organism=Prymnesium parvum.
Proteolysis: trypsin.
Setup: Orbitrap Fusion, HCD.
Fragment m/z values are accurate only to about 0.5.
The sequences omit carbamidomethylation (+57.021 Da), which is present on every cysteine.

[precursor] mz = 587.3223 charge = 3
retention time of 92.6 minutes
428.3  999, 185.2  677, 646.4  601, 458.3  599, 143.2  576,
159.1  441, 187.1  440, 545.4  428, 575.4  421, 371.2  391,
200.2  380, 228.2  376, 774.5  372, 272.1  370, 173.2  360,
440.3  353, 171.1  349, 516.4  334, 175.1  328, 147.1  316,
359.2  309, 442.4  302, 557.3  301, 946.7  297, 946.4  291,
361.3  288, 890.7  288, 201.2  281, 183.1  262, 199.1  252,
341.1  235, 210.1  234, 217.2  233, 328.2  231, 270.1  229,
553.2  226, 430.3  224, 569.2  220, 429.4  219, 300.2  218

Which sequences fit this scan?
VSSLAVVGASDGAAFPLAK
Confidence: 98%
Lower-ranked matches: nothing close

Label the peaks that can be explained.
y1+	147.1
y4+	428.3
y5+	575.4
y6+	646.4
y8+	774.5
y12++	553.2
b2+	187.1
b5+	458.3
b6+	557.3
y2-H2O+	200.2
b5-H2O+	440.3
a2+	159.1
a5+	430.3
y4+ iso1	429.4

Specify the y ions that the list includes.
y1, y4, y5, y6, y8 and y12.